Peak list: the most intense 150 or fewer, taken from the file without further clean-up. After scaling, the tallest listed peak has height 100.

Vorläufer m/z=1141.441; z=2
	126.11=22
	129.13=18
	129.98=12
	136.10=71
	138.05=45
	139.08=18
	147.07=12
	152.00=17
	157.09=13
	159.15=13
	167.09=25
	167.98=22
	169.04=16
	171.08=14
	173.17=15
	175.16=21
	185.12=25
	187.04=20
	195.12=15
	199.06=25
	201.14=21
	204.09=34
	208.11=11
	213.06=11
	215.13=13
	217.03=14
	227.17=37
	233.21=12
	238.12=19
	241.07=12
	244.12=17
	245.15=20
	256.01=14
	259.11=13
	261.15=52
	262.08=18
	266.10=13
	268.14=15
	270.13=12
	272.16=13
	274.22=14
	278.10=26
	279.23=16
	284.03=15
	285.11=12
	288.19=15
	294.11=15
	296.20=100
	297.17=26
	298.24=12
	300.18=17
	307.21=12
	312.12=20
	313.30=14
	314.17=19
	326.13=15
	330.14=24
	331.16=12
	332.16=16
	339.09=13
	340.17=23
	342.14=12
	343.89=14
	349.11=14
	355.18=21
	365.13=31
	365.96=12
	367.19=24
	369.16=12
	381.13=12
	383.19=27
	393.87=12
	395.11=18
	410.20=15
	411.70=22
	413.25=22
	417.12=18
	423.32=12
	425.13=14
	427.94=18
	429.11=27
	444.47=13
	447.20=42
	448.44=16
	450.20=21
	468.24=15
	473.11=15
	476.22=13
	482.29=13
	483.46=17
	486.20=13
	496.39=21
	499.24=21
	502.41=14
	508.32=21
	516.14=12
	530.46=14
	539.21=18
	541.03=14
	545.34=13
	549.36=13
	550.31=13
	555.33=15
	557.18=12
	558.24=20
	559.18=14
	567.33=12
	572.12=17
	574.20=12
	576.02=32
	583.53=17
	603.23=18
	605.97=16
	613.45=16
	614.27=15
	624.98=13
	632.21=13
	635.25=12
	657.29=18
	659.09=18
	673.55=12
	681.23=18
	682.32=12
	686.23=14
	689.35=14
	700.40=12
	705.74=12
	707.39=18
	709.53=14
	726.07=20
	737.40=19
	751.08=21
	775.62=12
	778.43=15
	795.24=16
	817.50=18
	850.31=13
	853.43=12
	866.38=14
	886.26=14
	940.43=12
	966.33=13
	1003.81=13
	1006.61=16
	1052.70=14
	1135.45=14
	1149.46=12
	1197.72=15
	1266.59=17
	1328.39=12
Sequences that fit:
1. SPESLS[+79.9663]S[+79.9663]PAMEDLAMEWGGK: 55%
2. SPES[+79.9663]LSS[+79.9663]PAMEDLAMEWGGK: 25%
3. S[+79.9663]PESLSS[+79.9663]PAMEDLAMEWGGK: 10%
These differ only in where the modification sits.
Species: Mus musculus
Observed mass: 2280.867 Da
Assigned peaks for the first candidate: 147.07 = y1, 157.09 = a2, 159.15 = immonium W, 167.09 = b2-H2O, 185.12 = b2, 187.04 = y2-NH3, 204.09 = y2, 244.12 = y3-NH3, 261.15 = y3, 296.20 = b3-H2O, 314.17 = b3, 383.19 = b4-H2O, 447.20 = y4, 486.20 = a5, 558.24 = y5-H2O, 681.23 = b6, 1135.45 = y10, 1266.59 = y11

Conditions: The sample material stems from Mus musculus. Measurements were performed with Orbitrap Fusion Lumos as the instrument. Fragment m/z values are accurate only to about 0.5.